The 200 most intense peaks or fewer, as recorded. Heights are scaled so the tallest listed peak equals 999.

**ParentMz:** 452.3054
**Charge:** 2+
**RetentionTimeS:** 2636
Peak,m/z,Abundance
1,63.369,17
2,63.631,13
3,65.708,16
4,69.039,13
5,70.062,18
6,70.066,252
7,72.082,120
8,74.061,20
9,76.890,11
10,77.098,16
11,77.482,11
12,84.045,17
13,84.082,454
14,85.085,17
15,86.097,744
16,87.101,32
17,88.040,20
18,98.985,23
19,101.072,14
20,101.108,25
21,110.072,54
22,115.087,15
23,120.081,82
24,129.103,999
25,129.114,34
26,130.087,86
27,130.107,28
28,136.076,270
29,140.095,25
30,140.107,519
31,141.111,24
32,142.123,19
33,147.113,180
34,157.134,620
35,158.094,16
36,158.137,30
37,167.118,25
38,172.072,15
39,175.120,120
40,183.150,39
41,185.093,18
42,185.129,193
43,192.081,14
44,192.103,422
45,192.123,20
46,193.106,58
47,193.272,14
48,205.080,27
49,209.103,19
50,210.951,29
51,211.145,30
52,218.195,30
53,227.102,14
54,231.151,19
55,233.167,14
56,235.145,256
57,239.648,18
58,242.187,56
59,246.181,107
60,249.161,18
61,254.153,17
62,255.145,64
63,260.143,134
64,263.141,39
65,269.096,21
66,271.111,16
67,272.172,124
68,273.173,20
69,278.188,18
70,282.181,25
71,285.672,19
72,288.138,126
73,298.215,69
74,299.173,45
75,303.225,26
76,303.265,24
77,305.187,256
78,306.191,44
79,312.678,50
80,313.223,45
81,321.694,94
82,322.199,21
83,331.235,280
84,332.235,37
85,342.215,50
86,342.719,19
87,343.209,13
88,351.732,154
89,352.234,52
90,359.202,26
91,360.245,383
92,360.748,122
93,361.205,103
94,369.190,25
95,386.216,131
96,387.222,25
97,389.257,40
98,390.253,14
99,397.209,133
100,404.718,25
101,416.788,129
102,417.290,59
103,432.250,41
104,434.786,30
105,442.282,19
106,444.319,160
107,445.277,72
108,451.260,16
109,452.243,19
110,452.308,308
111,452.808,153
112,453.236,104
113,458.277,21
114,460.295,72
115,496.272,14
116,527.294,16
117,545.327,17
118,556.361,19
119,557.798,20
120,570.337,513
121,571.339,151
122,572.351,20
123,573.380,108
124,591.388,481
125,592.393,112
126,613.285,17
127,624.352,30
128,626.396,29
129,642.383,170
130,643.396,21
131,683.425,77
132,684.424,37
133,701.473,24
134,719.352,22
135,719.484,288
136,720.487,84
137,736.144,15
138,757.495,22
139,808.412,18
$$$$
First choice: ALKFIK(prop)K
Posterior probability: 0.90
Modified residues: propionylation on K6; Theoretical neutral mass: 902.5953 Da; Precursor error: +1.0 ppm; Intensity explained: 52%; Bonds covered: 6 of 6; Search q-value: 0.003; From protein: Large ribosomal subunit protein eL36 (RPL36, Q9Y3U8); Location: 69-75; Species: Homo sapiens; Measured neutral mass: 902.596 Da; Residues whose order the peaks leave open: none
Assigned peaks:
m/z 84.082: immonium K-NH3
m/z 85.085: immonium K-NH3 isotope
m/z 86.097: immonium L/I
m/z 87.101: immonium L/I isotope
m/z 101.108: immonium K
m/z 120.081: immonium F
m/z 129.103: y1-H2O
m/z 130.087: y1-NH3
m/z 130.107: y1-H2O isotope
m/z 147.113: y1
m/z 157.134: a2
m/z 158.137: a2 isotope
m/z 167.118: b2-H2O
m/z 185.129: b2
m/z 278.188: b5-H2O 2+
m/z 313.223: b3
m/z 331.235: y2
m/z 332.235: y2 isotope
m/z 351.732: y5-NH3 2+
m/z 352.234: y5-NH3 2+ isotope
m/z 360.245: y5 2+
m/z 360.748: y5 2+ isotope
m/z 389.257: LKF internal
m/z 416.788: y6 2+
m/z 417.290: y6 2+ isotope
m/z 442.282: b4-H2O
m/z 444.319: y3
m/z 452.308: precursor 2+
m/z 452.808: precursor 2+ isotope
m/z 460.295: b4
m/z 573.380: b5
m/z 591.388: y4
m/z 592.393: y4 isotope
m/z 719.484: y5
m/z 720.487: y5 isotope
m/z 757.495: b6

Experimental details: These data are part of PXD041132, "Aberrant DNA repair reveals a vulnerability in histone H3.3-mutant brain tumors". organism=Homo sapiens. The sample: strain: U2OS; material: cells (histone gel bands from total extract). The protease here was trypsin. Run on Q Exactive HF, fragmented with HCD.